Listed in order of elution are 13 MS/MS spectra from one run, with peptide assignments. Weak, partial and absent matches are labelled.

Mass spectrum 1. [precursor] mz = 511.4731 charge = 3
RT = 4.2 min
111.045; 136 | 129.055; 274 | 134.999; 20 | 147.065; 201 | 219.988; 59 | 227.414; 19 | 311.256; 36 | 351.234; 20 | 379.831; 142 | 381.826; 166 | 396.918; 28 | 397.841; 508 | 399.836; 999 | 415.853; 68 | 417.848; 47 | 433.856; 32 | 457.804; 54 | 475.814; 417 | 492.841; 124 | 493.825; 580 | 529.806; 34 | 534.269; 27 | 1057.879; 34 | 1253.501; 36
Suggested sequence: not identified

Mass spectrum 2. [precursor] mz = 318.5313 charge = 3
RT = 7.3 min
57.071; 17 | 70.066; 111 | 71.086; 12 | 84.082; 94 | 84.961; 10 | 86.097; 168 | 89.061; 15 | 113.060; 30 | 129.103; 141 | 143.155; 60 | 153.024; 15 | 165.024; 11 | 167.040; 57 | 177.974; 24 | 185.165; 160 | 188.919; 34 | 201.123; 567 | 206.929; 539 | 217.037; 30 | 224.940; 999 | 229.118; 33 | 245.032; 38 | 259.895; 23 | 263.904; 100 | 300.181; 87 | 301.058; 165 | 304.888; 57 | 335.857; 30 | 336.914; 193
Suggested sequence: no peptide assigned

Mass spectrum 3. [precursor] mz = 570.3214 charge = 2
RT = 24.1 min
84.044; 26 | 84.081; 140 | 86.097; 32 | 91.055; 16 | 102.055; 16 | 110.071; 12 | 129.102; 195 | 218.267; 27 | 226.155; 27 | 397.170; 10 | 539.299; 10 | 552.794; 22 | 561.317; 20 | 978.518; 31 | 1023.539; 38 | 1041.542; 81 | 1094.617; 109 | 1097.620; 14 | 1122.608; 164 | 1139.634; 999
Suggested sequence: not identified

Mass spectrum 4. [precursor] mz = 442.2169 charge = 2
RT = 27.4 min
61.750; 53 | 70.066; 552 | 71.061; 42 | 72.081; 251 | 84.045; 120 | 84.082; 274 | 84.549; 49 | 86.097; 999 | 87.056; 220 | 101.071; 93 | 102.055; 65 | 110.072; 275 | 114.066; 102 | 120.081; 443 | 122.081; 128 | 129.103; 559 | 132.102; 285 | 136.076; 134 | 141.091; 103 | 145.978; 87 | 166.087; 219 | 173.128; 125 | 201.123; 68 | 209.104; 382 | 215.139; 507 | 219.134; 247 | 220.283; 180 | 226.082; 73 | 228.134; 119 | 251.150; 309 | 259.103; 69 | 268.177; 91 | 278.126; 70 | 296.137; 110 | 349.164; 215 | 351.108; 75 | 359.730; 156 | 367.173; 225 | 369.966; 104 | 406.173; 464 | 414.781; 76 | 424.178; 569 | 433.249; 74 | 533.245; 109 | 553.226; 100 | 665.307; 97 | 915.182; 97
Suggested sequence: AHSAPSNSL
Estimated probability: 90%
Peak annotations: 70.066 -> imm. P; 86.097 -> imm. L/I; 87.056 -> imm. N; 110.072 -> imm. H; 132.102 -> y1; 201.123 -> y2-18; 209.104 -> b2; 219.134 -> y2; 278.126 -> b3-18; 296.137 -> b3; 349.164 -> b4-18; 367.173 -> b4; 533.245 -> b6-18; 665.307 -> b7

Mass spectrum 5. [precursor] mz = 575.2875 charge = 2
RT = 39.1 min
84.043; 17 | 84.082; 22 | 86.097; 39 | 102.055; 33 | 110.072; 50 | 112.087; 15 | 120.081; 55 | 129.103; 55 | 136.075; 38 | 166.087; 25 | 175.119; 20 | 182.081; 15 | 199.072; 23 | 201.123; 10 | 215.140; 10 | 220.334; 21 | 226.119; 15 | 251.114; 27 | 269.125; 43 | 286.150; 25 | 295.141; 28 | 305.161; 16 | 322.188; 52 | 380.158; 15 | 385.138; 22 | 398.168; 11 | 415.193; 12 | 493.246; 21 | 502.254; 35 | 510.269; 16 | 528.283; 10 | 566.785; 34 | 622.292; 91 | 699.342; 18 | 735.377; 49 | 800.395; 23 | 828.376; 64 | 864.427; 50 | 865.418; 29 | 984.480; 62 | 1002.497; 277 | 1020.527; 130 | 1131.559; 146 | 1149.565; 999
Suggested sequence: EREQGEVRF
Estimated probability: 90%
Peak annotations: 84.043 -> imm. E-18; 102.055 -> a1; 112.087 -> imm. R-17; 120.081 -> imm. F; 166.087 -> y1; 269.125 -> b2-17; 286.150 -> b2; 305.161 -> y2-17; 322.188 -> y2; 398.168 -> b3-17; 415.193 -> b3; 502.254 -> y8-17^2+; 735.377 -> y6; 800.395 -> a7; 828.376 -> b7; 864.427 -> y7; 984.480 -> b8; 1002.497 -> y8-18; 1020.527 -> y8; 1149.565 -> prec

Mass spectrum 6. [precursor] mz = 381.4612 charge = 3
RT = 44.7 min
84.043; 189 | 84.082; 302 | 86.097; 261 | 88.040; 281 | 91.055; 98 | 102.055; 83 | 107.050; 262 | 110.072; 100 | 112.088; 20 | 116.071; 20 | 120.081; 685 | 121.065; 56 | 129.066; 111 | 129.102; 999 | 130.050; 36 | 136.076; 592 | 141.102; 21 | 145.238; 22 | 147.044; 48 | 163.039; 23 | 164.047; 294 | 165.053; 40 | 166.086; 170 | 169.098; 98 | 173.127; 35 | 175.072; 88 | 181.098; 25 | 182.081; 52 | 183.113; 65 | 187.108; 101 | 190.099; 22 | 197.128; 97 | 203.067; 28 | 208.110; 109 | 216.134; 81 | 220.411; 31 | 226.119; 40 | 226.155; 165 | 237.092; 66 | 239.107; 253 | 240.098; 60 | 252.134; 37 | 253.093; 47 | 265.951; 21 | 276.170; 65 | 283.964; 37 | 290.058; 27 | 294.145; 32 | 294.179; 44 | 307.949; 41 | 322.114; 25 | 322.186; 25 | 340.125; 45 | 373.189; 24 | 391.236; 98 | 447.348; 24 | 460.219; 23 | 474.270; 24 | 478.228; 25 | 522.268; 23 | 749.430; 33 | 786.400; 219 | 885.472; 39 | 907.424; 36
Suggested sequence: no reliable match

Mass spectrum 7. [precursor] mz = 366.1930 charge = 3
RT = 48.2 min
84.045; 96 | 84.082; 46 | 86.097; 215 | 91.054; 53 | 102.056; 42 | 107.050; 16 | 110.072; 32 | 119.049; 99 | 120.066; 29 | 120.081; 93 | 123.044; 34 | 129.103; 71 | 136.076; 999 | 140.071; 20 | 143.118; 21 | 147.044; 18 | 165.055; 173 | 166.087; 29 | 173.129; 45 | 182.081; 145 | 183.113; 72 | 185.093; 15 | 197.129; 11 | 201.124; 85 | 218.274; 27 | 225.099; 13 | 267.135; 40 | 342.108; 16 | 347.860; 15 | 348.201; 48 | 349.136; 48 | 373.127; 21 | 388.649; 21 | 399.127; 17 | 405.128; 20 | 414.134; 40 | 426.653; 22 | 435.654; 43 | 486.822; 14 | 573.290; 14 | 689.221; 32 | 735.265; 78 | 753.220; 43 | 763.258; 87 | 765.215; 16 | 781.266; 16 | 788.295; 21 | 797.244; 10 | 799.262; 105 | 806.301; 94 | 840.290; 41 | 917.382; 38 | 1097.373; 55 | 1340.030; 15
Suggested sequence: unidentified

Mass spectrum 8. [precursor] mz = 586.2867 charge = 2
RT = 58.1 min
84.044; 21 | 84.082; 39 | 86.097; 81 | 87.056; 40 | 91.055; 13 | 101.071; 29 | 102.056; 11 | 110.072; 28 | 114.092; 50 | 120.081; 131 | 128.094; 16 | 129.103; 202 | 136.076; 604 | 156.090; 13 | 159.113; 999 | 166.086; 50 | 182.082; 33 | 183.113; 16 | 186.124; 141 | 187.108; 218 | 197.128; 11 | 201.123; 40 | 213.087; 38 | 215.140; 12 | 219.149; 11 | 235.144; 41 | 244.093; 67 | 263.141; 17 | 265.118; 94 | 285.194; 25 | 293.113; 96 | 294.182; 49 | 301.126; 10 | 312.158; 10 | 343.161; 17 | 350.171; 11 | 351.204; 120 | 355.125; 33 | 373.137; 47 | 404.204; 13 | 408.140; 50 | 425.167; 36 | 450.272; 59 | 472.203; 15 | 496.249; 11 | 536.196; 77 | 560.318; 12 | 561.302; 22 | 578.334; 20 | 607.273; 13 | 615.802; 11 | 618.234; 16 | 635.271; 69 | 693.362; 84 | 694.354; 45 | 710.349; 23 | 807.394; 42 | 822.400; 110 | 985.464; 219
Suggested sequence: no peptide assigned

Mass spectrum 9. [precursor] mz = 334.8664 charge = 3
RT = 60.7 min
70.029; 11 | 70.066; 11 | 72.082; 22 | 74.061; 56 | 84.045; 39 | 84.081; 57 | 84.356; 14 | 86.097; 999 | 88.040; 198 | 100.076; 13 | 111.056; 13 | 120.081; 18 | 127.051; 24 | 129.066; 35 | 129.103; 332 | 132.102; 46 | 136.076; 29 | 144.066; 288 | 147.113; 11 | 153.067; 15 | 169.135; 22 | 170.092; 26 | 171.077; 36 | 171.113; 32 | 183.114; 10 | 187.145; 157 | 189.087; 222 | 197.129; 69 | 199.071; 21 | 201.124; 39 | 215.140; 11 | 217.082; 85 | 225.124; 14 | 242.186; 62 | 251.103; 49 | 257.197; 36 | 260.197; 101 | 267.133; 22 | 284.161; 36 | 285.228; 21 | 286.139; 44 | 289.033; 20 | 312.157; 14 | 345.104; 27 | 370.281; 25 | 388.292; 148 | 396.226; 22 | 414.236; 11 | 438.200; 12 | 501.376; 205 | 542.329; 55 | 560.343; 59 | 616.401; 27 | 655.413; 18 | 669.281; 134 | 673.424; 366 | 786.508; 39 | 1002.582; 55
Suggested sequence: DTIGDLKKL
Estimated probability: 99%
Peak annotations: 74.061 -> imm. T; 84.081 -> imm. K-17; 86.097 -> imm. L/I; 88.040 -> a1; 132.102 -> y1; 171.113 -> int IG; 187.145 -> int TI-28; 189.087 -> a2; 197.129 -> int TI-18; 199.071 -> b2-18; 215.140 -> int TI; 217.082 -> b2; 242.186 -> y2-18; 257.197 -> int KK; 260.197 -> y2; 286.139 -> int IGD; 312.157 -> b3-18; 370.281 -> y3-18; 388.292 -> y3; 414.236 -> int GDLK; 501.376 -> y4; 616.401 -> y5; 655.413 -> y6-18; 673.424 -> y6; 786.508 -> y7; 1002.582 -> prec

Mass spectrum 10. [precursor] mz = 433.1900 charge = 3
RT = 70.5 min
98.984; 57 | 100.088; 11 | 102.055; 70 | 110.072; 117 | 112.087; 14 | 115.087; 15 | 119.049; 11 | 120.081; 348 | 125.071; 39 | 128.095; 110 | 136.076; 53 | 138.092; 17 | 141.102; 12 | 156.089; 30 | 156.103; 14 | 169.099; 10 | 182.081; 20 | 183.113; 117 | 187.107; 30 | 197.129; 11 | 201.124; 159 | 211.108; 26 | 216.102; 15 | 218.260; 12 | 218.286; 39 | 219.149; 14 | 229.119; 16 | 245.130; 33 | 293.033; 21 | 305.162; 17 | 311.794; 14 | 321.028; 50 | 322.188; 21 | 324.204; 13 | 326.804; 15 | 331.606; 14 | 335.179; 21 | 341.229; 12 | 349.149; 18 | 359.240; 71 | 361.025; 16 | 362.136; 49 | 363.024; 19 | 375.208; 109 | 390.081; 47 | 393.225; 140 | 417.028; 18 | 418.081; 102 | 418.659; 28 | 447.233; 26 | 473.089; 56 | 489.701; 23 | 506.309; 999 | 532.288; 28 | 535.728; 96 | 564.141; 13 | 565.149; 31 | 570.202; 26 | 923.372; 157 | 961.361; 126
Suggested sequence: not identified

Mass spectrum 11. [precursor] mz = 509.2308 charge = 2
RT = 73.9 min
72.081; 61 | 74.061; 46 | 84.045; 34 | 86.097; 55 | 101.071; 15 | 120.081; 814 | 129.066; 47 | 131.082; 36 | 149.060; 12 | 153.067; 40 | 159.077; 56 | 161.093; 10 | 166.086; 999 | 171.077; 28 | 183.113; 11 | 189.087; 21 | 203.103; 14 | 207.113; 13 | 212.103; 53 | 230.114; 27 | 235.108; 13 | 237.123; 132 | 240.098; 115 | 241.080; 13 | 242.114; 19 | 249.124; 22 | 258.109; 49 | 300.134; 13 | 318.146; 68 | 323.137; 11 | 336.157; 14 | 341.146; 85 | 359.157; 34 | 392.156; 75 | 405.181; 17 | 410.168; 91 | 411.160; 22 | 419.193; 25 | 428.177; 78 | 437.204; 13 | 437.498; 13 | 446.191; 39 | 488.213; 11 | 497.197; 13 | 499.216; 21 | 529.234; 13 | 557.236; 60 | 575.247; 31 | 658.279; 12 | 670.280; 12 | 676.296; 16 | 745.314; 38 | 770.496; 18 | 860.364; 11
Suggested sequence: EQTSFTSAF
Estimated probability: 85%
Not ruled out: anything else (15%)
Peak annotations: 74.061 -> imm. T; 84.045 -> imm. E-18; 101.071 -> imm. Q; 120.081 -> imm. F; 131.082 -> int SA-28; 159.077 -> int SA; 161.093 -> int TS-28; 166.086 -> y1; 171.077 -> int TS-18; 189.087 -> int TS; 207.113 -> int SF-28; 230.114 -> a2; 235.108 -> int SF; 237.123 -> y2; 240.098 -> b2-18; 241.080 -> b2-17; 249.124 -> int FT; 258.109 -> b2; 318.146 -> int TSF-18; 336.157 -> int TSF; 341.146 -> b3-18; 359.157 -> b3; 428.177 -> b4-18; 437.204 -> int TSFT; 446.191 -> b4; 575.247 -> b5-18; 676.296 -> b6-18

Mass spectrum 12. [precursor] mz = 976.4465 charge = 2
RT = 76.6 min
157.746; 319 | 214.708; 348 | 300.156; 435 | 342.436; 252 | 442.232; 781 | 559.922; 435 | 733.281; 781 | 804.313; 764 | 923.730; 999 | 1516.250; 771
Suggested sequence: none found

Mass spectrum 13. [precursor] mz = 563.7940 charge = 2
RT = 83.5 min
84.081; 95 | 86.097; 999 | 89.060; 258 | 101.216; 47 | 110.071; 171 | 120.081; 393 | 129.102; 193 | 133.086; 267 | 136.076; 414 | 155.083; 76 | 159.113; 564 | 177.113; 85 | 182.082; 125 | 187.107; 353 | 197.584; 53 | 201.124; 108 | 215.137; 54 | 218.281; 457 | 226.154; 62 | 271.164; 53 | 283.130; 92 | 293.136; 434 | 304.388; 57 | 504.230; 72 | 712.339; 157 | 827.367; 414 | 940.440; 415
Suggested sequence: not identified

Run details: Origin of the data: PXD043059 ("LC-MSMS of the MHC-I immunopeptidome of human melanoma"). The origin of the sample is Homo sapiens. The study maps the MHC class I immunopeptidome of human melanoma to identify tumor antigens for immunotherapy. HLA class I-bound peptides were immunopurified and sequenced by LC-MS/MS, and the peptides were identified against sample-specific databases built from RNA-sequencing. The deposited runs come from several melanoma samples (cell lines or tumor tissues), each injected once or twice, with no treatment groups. Recorded for this sample: extract: MHC class I immunoprecipitated peptides. Protease treatment was omitted before the peptides were measured. Tandem mass spectra were obtained on orbitrap.